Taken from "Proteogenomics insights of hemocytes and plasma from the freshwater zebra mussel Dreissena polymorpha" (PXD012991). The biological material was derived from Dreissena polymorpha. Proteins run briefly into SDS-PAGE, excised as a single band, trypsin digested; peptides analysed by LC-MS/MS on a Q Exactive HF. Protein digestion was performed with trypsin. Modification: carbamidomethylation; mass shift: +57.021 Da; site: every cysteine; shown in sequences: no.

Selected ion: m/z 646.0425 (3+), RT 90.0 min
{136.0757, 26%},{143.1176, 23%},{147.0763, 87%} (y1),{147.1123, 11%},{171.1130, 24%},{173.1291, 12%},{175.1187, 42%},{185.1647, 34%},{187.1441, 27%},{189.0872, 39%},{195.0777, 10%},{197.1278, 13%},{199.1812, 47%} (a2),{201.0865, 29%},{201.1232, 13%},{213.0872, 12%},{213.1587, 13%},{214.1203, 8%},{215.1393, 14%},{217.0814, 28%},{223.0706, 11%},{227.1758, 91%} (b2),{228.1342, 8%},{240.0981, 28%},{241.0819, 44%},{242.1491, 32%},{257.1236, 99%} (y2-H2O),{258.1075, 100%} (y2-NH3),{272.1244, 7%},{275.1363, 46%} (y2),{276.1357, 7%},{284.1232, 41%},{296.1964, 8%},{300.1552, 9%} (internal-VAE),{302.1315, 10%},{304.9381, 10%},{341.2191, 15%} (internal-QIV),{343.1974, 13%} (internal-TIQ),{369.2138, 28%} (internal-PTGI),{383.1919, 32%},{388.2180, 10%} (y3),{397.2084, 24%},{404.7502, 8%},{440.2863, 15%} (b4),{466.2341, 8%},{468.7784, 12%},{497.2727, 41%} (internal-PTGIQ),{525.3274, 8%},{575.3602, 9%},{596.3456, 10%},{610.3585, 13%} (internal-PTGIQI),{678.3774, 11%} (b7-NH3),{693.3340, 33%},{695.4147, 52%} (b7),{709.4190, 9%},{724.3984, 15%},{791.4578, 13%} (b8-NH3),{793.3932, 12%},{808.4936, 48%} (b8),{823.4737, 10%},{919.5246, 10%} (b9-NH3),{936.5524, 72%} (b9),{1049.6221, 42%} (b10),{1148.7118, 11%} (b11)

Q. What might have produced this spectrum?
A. LLVNPTGIQIVVAETIQQ (almost certain)

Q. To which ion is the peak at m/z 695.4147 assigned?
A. At m/z 695.4147 the ion is b7, which denotes the first 7 residues (LLVNPTG), charge 1+.